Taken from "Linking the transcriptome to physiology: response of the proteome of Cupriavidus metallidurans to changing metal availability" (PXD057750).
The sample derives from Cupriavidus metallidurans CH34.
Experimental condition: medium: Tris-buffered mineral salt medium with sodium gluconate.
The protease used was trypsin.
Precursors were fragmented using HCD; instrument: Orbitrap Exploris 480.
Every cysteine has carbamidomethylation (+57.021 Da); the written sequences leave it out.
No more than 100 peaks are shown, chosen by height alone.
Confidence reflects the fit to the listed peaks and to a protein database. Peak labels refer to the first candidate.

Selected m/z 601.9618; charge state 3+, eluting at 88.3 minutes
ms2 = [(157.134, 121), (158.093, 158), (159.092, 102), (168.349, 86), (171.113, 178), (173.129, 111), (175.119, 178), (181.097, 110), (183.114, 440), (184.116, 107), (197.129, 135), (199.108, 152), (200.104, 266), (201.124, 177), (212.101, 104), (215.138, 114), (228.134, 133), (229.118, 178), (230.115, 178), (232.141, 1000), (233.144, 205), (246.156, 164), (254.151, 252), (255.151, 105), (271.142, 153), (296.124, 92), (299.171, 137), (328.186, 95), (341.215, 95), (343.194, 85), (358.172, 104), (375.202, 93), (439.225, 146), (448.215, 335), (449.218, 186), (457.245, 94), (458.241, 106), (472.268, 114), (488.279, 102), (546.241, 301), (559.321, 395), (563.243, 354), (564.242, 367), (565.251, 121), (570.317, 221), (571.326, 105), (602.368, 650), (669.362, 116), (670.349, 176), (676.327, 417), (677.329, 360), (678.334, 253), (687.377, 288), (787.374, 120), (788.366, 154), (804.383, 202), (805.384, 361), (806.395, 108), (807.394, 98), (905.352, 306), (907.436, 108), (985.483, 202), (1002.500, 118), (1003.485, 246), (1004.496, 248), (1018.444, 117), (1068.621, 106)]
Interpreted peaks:
| m/z | ion |
|---|---|
| 175.12 | y1 |
| 246.16 | y2 |
| 375.20 | y3 |
| 488.28 | y4 |
| 559.32 | y5 |
| 687.38 | y6 |
| 905.35 | b8 |
| 1018.44 | b9 |
| 158.09 | y1-NH3 |
| 358.17 | y3-NH3 |
| 669.36 | y6-H2O |
| 670.35 | y6-NH3 |
Peptide candidates:
1. GSYEEHMALVQALEAR, 0.99
Elemental formula: C77H122N22O26S | Precursor error: +0.8 ppm | Share of listed intensity explained: 17% | Backbone bonds with an ion: 8 of 15 | Protein: Transcriptional regulator, GntR family (Rmet_4353, Q1LF58) | Residues: 244-259 | Species: Cupriavidus metallidurans
Likely also present: LSAAQVIDPTQLDTDGR (3+, m/z 600.64): b2 201.12, y2 232.14, y4 448.22, y5 563.24, y6 676.33, y7 804.38